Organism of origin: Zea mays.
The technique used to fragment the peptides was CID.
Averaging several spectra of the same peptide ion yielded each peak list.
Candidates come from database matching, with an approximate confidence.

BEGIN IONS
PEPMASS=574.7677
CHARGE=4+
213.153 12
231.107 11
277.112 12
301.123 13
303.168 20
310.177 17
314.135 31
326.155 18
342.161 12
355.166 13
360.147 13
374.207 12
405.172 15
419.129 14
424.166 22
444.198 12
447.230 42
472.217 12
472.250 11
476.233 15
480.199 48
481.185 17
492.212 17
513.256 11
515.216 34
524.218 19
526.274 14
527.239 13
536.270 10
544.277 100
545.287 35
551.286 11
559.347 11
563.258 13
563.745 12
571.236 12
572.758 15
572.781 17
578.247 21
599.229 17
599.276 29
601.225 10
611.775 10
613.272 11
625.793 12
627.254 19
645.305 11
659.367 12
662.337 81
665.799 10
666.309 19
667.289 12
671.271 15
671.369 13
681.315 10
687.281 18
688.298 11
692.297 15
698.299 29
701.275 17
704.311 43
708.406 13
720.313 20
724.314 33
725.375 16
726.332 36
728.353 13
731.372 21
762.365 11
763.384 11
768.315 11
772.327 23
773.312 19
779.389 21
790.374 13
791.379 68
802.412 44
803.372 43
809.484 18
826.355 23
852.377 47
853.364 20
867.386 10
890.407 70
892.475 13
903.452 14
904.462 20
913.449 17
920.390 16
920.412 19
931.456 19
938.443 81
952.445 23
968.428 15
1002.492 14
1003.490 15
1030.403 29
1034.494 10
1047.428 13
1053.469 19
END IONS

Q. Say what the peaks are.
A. 544.277 y4 | 890.407 y7 | 480.199 b8-NH3++ | 803.372 y6 | 704.311 y5 | 447.230 y3 | 545.287 y4 iso1 | 515.216 b9-H2O++ | 1030.403 b9-NH3 | 524.218 b9++ | 1053.469 y8 | 687.281 y5-NH3 | 310.177 y2 | 692.297 b6-H2O | 572.758 b10++ | 526.274 y4-H2O | 527.239 y8++ | 1047.428 b9 | 360.147 b3-NH3 | 563.745 b10-H2O++ | 613.272 b11-H2O++

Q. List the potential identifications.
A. QFTFEGHEAPVYSVC(cam)PHYK [0.99]

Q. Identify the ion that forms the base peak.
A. m/z: 544.277 | Ion: y4 | Description: the last 4 residues (PHYK), charge 1+

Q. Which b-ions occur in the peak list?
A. b9 and b10.